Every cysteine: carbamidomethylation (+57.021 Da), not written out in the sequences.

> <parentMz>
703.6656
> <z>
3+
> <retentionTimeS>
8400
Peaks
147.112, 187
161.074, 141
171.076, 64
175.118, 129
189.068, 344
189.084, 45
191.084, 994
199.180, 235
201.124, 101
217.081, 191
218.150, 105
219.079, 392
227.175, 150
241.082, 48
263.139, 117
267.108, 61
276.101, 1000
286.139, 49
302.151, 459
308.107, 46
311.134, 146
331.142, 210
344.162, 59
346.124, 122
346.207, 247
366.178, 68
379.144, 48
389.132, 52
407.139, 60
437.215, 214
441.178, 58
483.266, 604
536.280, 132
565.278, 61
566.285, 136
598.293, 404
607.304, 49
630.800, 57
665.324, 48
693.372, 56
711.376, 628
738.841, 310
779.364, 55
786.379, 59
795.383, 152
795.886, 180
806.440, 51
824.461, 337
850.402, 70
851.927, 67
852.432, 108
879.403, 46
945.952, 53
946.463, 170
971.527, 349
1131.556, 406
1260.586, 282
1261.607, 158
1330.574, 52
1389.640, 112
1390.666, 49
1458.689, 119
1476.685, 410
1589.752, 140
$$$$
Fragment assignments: 147.11: y1, 161.07: int(MG-CO), 189.07: int(MG), 191.08: a2, 199.18: int(LL-CO), 201.12: y2-NH3, 217.08: int(SE), 218.15: y2, 219.08: b2, 227.18: int(LL), 276.10: b3, 302.15: int(GML), 308.11: int(CF), 346.12: int(SEE), 346.21: y4, 366.18: int(LDH), 379.14: a4, 389.13: b4-H2O, 407.14: b4, 483.27: y5, 566.29: y10++, 598.29: y6, 630.80: y11++, 693.37: y7-H2O, 711.38: y7, 738.84: y13++, 786.38: y14-H2O++, 795.38: y14++, 795.89: y14++ isotope, 824.46: y8, 851.93: y15++, 852.43: y15++ isotope, 945.95: y17++, 971.53: y9, 1131.56: y10, 1389.64: y12, 1476.69: y13, 1589.75: y14
Peptide call: SMGMLLSEECFILDHGAAK, probability 99%
Modifications: only the fixed ones
Elemental formula: C90H145N23O29S3
Precursor error: +0.4 ppm
From protein: Scinderin (Scin, Q60604)
Protein's organism: Mus musculus
Residues whose order the peaks leave open: S1-M2, G16-A17

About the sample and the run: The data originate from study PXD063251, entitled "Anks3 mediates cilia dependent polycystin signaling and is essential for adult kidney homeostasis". Organism: Mus musculus. Recorded for this sample: strain: Pkd1 flox/flox; Pax8rtTA; TetOCre; material: primary kidney cell culture; extract: anti-Anks3 immunoprecipitate, 75 kDa gel band. Enzymatic digestion was performed using trypsin. Instrument = Q Exactive Plus.